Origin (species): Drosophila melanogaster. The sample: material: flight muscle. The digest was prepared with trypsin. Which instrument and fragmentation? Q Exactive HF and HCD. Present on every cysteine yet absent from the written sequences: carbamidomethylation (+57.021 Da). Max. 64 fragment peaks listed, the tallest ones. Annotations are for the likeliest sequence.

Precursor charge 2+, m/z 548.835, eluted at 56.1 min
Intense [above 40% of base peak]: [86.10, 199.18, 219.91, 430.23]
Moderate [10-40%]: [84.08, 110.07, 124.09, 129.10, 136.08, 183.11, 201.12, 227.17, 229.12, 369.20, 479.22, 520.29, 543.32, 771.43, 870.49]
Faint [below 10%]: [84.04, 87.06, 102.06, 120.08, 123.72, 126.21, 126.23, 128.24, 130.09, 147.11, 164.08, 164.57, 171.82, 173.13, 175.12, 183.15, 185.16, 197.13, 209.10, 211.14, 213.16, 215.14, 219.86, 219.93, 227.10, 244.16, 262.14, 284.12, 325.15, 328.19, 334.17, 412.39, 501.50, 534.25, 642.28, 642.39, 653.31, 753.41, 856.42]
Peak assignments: 147.11: y1; 430.23: y4; 543.32: y5; 642.39: y6; 771.43: y7; 870.49: y8; 227.17: b2; 129.10: y1-H2O; 130.09: y1-NH3; 753.41: y7-H2O; 199.18: a2; 183.15: internal-LP-CO; 185.16: internal-LV-CO; 201.12: internal-VE-CO; 211.14: internal-LP; 213.16: internal-LV; 229.12: internal-VE; 328.19: internal-VEV; 84.04: E-H2O immonium; 84.08: K-NH3 immonium; 86.10: L/I immonium; 102.06: E immonium
Shortlist:
#1 LLVEVLPGEK [0.99]
Source protein: GH03980p (Hf, Q9VIQ4)
Protein positions: 120-129
Species: Drosophila melanogaster